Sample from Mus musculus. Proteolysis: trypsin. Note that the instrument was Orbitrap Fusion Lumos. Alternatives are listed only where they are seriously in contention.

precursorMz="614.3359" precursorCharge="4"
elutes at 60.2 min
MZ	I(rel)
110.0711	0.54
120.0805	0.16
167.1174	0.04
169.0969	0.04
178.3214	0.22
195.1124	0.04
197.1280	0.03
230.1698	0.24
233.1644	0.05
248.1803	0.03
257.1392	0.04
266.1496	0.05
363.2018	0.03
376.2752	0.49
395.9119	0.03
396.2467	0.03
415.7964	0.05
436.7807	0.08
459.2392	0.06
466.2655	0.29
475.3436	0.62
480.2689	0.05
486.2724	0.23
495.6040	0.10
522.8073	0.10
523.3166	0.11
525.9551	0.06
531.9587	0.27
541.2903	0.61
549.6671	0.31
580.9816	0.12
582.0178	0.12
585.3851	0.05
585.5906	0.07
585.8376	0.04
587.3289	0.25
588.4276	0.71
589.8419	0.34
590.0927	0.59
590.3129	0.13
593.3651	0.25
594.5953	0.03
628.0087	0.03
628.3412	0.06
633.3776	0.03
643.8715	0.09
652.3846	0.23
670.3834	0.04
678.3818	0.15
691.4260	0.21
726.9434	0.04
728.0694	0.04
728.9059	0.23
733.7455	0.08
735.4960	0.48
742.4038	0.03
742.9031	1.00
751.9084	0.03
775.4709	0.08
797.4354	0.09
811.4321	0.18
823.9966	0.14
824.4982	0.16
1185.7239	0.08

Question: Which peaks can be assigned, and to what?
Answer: immonium H at 110.0711; immonium F at 120.0805; whole tag at 230.1698; y1 at 376.2752; y5++ at 436.7807; b2 at 459.2392; b4++ at 466.2655; y2 at 475.3436; b5++ at 522.8073; b6++ at 587.3289; y3 at 588.4276; precursor-H3PO4++++ at 589.8419; precursor-H3PO4++++ M+1 at 590.0927; b7++ at 643.8715; b8-H3PO4++ at 678.3818; y4 at 735.4960; b9-H3PO4++ at 742.9031; b10-H3PO4++ at 811.4321

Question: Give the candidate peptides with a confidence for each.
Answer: (+229.16)-NDK(+229.16)DIELS(+79.97)EHFLVK(+229.16)
Probability: 0.99

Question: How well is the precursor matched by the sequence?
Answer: Compared with the calculated m/z (614.3367), the error amounts to -1.3 ppm.